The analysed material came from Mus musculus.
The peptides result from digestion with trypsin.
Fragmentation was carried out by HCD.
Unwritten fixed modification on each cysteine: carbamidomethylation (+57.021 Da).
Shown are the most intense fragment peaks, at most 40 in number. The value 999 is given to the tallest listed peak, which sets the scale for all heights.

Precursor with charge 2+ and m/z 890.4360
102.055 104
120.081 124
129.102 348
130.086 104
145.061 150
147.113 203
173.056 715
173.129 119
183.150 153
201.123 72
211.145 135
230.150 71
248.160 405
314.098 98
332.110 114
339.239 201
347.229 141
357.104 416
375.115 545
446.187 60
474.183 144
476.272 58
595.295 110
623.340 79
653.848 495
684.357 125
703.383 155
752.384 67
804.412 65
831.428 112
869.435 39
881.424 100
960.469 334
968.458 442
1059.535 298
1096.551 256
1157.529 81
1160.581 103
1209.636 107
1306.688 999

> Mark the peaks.
y1 147.113, y2 248.160, y3 347.229, y4 476.272, y5 623.340, y6 752.384, y7 881.424, y8 968.458, y9 1096.551, y10 1209.636, y11 1306.688, y11²⁺ 653.848, y12²⁺ 703.383, y14²⁺ 804.412, b1 173.056, b3 375.115, b4 474.183, b10 1157.529, y1-H2O 129.102, y1-NH3 130.086, y2-H2O 230.150, b3-H2O 357.104, a1 145.061, a4 446.187, VT-CO internal 173.129, PL-CO internal 183.150, VT internal 201.123, PL internal 211.145, PLK internal 339.239, PLKSEE internal 684.357, imm(E) 102.055, imm(F) 120.081

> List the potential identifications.
* (carb)-ESDVPLKSEEFEVTK (probable, 90%)